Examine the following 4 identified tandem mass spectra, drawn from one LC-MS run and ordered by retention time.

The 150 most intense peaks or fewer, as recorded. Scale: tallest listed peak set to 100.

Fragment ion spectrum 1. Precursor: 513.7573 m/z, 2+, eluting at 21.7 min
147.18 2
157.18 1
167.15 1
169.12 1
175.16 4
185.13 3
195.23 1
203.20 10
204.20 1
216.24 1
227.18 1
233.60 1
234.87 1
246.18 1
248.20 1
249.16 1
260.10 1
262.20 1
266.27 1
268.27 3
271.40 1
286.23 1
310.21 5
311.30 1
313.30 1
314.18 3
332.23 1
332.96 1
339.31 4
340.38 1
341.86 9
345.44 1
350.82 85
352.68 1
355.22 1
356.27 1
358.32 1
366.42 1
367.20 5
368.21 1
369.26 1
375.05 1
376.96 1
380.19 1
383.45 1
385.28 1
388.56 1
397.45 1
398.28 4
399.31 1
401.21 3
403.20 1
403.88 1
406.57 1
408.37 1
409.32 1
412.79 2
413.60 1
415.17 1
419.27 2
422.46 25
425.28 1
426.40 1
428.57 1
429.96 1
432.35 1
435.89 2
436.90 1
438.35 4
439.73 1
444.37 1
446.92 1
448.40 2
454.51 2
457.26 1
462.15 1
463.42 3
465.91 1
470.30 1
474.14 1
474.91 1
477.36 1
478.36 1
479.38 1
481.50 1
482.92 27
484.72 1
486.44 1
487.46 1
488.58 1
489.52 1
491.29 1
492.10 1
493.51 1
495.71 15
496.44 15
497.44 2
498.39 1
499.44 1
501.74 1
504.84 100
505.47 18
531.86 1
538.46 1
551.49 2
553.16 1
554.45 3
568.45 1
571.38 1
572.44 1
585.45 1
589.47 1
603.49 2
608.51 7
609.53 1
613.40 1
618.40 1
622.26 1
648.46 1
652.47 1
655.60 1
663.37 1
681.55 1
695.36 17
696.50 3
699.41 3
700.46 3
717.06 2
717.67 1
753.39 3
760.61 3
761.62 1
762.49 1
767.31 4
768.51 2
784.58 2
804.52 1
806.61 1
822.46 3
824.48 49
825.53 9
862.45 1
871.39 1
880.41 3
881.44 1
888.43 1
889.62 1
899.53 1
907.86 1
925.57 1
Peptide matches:
#1 TTESGLQYK	99%
Monoisotopic mass: 1025.5029 Da | Cleavages seen: 8 of 8 | Order not fixed by the main ion series: none
Ion assignments: {"504.84": "precursor-H2O(2+)", "824.48": "y7", "695.36": "y6", "203.20": "b2", "825.53": "y7 iso1", "608.51": "y5", "310.21": "y2", "438.35": "y3", "175.16": "a2", "700.46": "b7-NH3", "696.50": "y6 iso1", "314.18": "b3-H2O", "185.13": "b2-H2O", "880.41": "b8", "401.21": "b4-H2O", "699.41": "b7-H2O", "463.42": "y8(2+)", "419.27": "b4", "551.49": "y4", "609.53": "y5 iso1", "881.44": "b8 iso1"}

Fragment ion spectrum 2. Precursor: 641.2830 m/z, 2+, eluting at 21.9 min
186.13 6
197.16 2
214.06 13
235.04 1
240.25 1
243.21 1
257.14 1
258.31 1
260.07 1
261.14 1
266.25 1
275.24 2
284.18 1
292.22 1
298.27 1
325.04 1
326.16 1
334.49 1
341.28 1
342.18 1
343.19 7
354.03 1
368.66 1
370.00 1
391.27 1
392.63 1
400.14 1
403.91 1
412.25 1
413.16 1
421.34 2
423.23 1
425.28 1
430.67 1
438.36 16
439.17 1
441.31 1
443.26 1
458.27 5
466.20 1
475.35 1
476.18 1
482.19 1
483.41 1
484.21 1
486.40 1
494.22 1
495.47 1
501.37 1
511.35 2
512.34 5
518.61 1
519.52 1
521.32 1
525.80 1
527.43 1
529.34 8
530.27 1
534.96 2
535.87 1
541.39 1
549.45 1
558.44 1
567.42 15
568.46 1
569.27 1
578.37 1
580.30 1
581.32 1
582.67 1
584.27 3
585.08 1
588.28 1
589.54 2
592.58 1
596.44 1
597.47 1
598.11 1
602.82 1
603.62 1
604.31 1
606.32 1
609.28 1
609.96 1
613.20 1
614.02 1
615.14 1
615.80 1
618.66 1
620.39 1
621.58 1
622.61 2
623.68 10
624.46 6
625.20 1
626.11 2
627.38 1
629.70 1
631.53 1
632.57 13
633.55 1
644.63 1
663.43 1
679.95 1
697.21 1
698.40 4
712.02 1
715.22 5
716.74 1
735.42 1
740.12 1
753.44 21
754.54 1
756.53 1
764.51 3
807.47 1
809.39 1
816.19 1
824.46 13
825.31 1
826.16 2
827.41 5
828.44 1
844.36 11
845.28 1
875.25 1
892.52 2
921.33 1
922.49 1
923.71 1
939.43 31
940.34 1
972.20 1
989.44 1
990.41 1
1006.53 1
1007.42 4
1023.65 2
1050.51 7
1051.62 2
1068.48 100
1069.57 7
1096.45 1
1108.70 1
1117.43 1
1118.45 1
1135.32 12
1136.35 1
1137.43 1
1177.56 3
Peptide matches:
#1 NVEDADAEYQK	99%
Monoisotopic mass: 1280.5521 Da | Cleavages seen: 9 of 10 | Order not fixed by the main ion series: D6-A7
Ion assignments: {"1068.48": "y9", "939.43": "y8", "753.44": "y6", "438.36": "y3", "567.42": "y4", "824.46": "y7", "214.06": "b2", "632.57": "precursor-H2O(2+)", "1135.32": "b10", "844.36": "b8", "529.34": "b5", "1050.51": "y9-H2O", "1069.57": "y9 iso1", "343.19": "b3", "186.13": "a2", "715.22": "b7", "458.27": "b4", "512.34": "b5-NH3", "827.41": "b8-NH3", "698.40": "b7-NH3", "1007.42": "b9", "584.27": "y10(2+)", "197.16": "b2-NH3", "511.35": "b5-H2O", "1051.62": "y9-H2O iso1", "1136.35": "b10 iso1", "845.28": "b8 iso1", "940.34": "y8 iso1", "439.17": "y3 iso1", "530.27": "b5 iso1", "754.54": "y6 iso1", "828.44": "b8-NH3 iso1", "825.31": "y7 iso1", "568.46": "y4 iso1"}

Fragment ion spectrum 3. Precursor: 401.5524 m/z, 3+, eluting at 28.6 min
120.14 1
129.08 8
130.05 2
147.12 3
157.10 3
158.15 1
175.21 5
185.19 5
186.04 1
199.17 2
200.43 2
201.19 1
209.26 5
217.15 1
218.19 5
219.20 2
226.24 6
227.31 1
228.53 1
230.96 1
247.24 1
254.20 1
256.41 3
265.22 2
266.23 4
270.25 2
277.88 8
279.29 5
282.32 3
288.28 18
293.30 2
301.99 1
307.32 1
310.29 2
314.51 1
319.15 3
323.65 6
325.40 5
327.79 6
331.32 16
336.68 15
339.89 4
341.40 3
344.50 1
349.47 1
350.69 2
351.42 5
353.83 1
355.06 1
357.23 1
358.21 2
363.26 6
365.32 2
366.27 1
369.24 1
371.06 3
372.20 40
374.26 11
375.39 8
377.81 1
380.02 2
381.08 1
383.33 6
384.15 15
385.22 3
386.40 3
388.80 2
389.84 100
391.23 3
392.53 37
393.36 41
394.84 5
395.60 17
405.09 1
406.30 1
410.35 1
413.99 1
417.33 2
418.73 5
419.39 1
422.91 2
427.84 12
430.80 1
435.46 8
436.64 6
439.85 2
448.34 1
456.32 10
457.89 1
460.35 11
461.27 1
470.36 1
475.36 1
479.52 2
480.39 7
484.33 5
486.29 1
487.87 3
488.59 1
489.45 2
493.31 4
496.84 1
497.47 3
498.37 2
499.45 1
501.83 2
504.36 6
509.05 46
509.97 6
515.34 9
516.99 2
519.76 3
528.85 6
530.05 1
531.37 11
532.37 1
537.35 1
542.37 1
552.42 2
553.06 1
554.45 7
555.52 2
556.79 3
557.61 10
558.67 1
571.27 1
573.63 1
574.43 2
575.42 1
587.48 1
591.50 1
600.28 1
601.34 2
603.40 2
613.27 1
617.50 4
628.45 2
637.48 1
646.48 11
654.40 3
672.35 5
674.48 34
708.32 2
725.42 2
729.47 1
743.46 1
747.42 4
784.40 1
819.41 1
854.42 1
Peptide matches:
#1 KPVMTDAEIAK	99%
Monoisotopic mass: 1201.6377 Da | Cleavages seen: 8 of 10 | Order not fixed by the main ion series: K1-P2, V3-M4
Ion assignments: {"372.20": "b7(2+)", "395.60": "precursor-H2O(3+)", "331.32": "y3", "336.68": "b6(2+)", "427.84": "b8-H2O(2+)", "374.26": "y7(2+)", "531.37": "y5", "460.35": "y4", "646.48": "y6", "456.32": "b4", "226.24": "b2", "218.19": "y2", "672.35": "b6", "266.23": "y5(2+)", "493.31": "b9(2+)", "747.42": "y7", "147.12": "y1", "461.27": "y4 iso1", "532.37": "y5 iso1"}

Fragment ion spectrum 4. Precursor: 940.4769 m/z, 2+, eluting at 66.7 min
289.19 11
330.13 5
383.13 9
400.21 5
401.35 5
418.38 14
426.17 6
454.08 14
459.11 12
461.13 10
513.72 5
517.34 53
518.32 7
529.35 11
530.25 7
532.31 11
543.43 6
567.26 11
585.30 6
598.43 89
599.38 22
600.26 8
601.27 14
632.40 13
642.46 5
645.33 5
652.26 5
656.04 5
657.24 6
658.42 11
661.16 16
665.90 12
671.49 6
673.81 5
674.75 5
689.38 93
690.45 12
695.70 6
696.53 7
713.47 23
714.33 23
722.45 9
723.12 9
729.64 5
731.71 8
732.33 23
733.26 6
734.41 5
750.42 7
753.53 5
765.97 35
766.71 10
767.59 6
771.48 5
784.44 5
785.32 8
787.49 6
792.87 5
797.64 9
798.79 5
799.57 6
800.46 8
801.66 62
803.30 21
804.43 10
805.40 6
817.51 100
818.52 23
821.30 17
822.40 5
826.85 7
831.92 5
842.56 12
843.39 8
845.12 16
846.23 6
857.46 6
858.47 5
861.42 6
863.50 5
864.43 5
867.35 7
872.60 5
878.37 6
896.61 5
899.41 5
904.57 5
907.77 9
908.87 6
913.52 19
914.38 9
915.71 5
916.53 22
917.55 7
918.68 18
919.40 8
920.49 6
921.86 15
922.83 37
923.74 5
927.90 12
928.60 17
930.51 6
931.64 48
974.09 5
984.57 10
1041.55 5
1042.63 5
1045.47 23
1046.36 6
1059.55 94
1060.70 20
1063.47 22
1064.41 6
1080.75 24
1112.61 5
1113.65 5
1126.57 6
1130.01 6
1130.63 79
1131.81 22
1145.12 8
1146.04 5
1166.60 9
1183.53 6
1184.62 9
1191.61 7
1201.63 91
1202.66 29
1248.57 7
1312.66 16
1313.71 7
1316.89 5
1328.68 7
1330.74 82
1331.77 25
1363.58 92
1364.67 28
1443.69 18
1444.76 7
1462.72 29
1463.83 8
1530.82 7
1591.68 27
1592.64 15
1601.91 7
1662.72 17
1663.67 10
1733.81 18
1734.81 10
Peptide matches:
#1 FMASIEAALEKGDVEAAK	99%
Monoisotopic mass: 1878.9397 Da | Cleavages seen: 15 of 17 | Order not fixed by the main ion series: F1-M2, L9-E10
Ion assignments: {"817.51": "y8", "1059.55": "y10", "689.38": "y7", "1363.58": "b13", "1201.63": "y12", "1330.74": "y13", "1130.63": "y11", "801.66": "y16(2+)", "517.34": "y5", "931.64": "precursor-H2O(2+)", "765.97": "y15(2+)", "1462.72": "b14", "1202.66": "y12 iso1", "1364.67": "b13 iso1", "1591.68": "b15", "1331.77": "y13 iso1", "818.52": "y8 iso1", "732.33": "b7-H2O", "1045.47": "b10-H2O", "1063.47": "b10", "916.53": "b9-H2O", "1131.81": "y11 iso1", "803.30": "b8-H2O", "1060.70": "y10 iso1", "1733.81": "b17", "1443.69": "y14", "1662.72": "b16", "821.30": "b8", "1312.66": "y13-H2O", "1592.64": "b15 iso1", "601.27": "y12(2+)", "418.38": "y4", "632.40": "y6", "665.90": "y13(2+)", "690.45": "y7 iso1", "532.31": "b5-H2O", "289.19": "y3", "1663.67": "b16 iso1", "1734.81": "b17 iso1", "804.43": "b8-H2O iso1", "722.45": "y14(2+) or a7", "1184.62": "y12-NH3", "800.46": "y8-NH3", "1463.83": "b14 iso1", "1601.91": "y16", "1530.82": "y15", "917.55": "b9-H2O iso1", "518.32": "y5 iso1", "1191.61": "b11", "1248.57": "b12", "750.42": "b7", "733.26": "b7-H2O iso1", "1046.36": "b10-H2O iso1", "1064.41": "b10 iso1", "1112.61": "y11-H2O", "1041.55": "y10-H2O", "400.21": "y4-H2O", "822.40": "b8 iso1"}

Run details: Organism: Bacteroides thetaiotaomicron. Bacteroides thetaiotaomicron strain 3731 was grown on seaweed-derived carrageenan or galactose as the sole carbon source, in triplicate. Soluble, secreted and membrane proteomes were enriched and analysed by LC-MS/MS to find proteins used in seaweed polysaccharide degradation. Proteins were subjected to digestion with trypsin. Precursors were fragmented using CID; instrument: LTQ Orbitrap Classic. The fragment scans are low resolution (about ±0.5 m/z).